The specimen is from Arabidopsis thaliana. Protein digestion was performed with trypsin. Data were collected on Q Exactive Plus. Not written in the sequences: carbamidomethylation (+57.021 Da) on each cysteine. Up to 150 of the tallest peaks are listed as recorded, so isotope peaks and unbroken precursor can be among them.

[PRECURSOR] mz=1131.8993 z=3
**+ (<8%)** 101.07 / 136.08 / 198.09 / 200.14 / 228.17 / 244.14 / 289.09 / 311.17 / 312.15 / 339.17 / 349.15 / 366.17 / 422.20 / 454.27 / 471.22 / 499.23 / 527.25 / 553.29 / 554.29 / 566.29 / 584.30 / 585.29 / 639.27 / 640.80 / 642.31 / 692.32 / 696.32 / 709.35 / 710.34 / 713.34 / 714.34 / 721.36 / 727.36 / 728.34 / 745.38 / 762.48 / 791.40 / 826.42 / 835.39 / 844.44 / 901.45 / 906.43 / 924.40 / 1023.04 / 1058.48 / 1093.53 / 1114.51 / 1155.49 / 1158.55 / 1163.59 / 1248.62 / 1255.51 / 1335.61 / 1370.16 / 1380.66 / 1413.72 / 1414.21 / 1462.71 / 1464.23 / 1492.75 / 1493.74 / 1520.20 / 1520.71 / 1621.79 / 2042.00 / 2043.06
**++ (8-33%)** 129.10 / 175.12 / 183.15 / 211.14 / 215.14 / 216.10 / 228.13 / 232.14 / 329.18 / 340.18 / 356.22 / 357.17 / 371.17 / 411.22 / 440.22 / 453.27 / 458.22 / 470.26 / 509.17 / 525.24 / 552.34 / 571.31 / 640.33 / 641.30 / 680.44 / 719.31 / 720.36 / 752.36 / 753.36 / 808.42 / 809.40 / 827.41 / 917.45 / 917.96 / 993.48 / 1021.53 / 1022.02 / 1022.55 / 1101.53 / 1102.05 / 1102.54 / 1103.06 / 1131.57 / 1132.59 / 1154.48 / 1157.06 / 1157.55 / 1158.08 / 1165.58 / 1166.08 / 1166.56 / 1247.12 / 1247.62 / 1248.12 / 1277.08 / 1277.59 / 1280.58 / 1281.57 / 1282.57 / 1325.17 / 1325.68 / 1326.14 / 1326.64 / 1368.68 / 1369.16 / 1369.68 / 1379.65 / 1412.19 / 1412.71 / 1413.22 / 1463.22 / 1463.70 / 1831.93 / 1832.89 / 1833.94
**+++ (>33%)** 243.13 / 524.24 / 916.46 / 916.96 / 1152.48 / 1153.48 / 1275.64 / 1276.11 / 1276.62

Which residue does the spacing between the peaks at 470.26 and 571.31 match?
The match is threonine (T): gap 101.05, residue mass 101.05.

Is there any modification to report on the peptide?
No, nothing to report.

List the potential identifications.
1. IELNTSSVGYQCPIPIELVKPMGDIDYEGR - 0.99

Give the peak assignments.
101.07 is imm(Q), 136.08 is imm(Y), 175.12 is y1, 183.15 is int(PI-28), 198.09 is int(NT-18), 200.14 is int(LN-28), 211.14 is int(PI), 215.14 is a2, 216.10 is int(NT), 228.13 is int(LN), 228.17 is int(VK), 232.14 is y2, 243.13 is b2, 244.14 is b2 iso1, 289.09 is int(QC), 329.18 is int(LNT), 349.15 is int(GYQ), 356.22 is b3, 453.27 is int(IPIE), 458.22 is int(ELNT), 470.26 is b4, 499.23 is int(QCPI), 524.24 is y4, 552.34 is int(PIELV), 553.29 is b5-18, 571.31 is b5, 639.27 is y5, 640.33 is b6-18, 640.80 is y11(2+), 641.30 is b6-17, 642.31 is b6-17 iso1, 680.44 is int(PIELVK), 727.36 is b7-18, 728.34 is b7-17, 745.38 is b7, 752.36 is y6, 753.36 is y6 iso1, 826.42 is b8-18, 827.41 is b8-17, 844.44 is b8, 901.45 is b9, 916.46 is y16(2+), 916.96 is y16(2+) iso1, 917.45 is y16(2+) iso2, 917.96 is y16(2+) iso3, 924.40 is y8, 1021.53 is y18(2+), 1101.53 is y19(2+), 1152.48 is y10, 1153.48 is y10 iso1, 1154.48 is y10 iso2, 1155.49 is y10 iso3, 1157.06 is y20-17(2+), 1165.58 is y20(2+), 1166.08 is y20(2+) iso1, 1247.12 is y21(2+), 1247.62 is y21(2+) iso1, 1248.12 is y21(2+) iso2, 1248.62 is y21(2+) iso3, 1275.64 is y22(2+), 1280.58 is y11, 1281.57 is y11 iso1, 1282.57 is y11 iso2, 1325.17 is y23(2+), 1325.68 is y23(2+) iso1, 1368.68 is y24(2+), 1369.68 is b25-17(2+), 1379.65 is y12, 1380.66 is y12 iso1, 1412.19 is y25(2+), 1412.71 is y25(2+) iso1, 1413.22 is y25(2+) iso2, 1413.72 is y25(2+) iso3, 1462.71 is y26(2+), 1463.22 is y26(2+) iso1, 1492.75 is y13, 1621.79 is y14, 1831.93 is y16

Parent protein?
DNA/RNA-binding protein Alba-like domain-containing protein (AN1_LOCUS6637, A0A654EPD5), residues 115 to 144 (shared; other genes: 2).

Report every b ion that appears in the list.
b2, b3, b4, b5, b7, b8 and b9.

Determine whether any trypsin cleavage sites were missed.
None present.